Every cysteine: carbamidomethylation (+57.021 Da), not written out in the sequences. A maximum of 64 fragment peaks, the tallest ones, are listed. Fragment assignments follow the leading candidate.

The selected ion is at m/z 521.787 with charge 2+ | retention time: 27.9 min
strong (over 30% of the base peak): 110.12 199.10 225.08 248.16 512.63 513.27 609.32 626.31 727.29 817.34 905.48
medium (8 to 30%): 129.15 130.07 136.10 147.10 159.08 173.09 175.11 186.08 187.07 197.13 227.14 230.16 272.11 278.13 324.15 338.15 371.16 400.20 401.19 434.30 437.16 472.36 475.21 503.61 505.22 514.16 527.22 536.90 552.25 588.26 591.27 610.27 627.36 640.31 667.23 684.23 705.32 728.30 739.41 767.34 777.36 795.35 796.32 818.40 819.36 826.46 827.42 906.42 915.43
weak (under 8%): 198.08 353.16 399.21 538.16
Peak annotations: y1-H2O (129.15), y1-NH3 (130.07), y1 (147.10), imm. W (159.08), a2 (197.13), b2 (225.08), y2-H2O (230.16), y2 (248.16), b3 (338.15), y6++ (353.16), y3 (434.30), y4 (505.22), p-H2O++ (512.63), b5 (538.16), b6-H2O (591.27), b6 (609.32), b6 isotope (610.27), y6 (705.32), b7-H2O (777.36), b7 (795.35), b7 isotope (796.32), y8 (905.48), y8 isotope (906.42)
Best candidate: HSISLAWTK
Probability: 0.99
Modifications: none
Elemental formula: C48H75N13O13
Share of listed intensity explained: 43%
Cleavages seen: 7 of 8
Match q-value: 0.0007
Protein match: Titin (TTN, Q8WZ42)
Residues: 30283-30291
Organism: Homo sapiens
Precursor neutral mass: 1041.559 Da
Order taken from the database: S4-L5

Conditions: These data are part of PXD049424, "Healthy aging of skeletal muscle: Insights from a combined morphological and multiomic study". The origin of the sample is Homo sapiens. Label-free proteomic profiling of healthy human skeletal muscle biopsies from two groups, to describe molecular differences in muscle under physiological conditions. The proteomes of the two groups were compared as part of a combined morphological, transcriptomic and proteomic study. Conditions of this sample: material: skeletal muscle biopsy; clinical group: healthy (no neuromuscular disorder); extract: whole tissue protein lysate, tryptic digest. Digestion enzyme: trypsin. Fragmentation: HCD; instrument: Orbitrap Fusion Lumos. Fragment tolerance: 0.5 m/z.